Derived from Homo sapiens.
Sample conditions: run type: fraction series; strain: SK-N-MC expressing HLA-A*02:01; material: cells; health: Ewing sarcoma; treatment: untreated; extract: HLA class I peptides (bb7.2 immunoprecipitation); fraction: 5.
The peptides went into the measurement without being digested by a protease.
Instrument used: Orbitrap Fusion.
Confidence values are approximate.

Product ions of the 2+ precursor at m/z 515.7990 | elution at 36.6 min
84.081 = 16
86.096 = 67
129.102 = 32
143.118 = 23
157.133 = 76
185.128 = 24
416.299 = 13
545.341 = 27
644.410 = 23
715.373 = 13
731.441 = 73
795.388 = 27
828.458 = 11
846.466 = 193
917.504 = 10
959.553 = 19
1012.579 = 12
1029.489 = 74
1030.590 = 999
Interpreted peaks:
416.299 → y3
545.341 → y4
644.410 → y5
731.441 → y6
846.466 → y7
959.553 → y8
185.128 → b2
828.458 → y7-H2O
157.133 → a2
1030.590 → prec
84.081 → K-NH3 immonium
86.096 → L/I immonium
Proposed peptide: ALDSVERKL
Confidence: almost certain, 99%
Modified residues: none | Molecular formula: C44H79N13O15 | Theoretical neutral mass: 1029.5819 Da | Precursor error: +1.5 ppm | Bonds covered: 6 of 8 | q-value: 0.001 | Taxon: Homo sapiens | Neutral mass: 1029.583 Da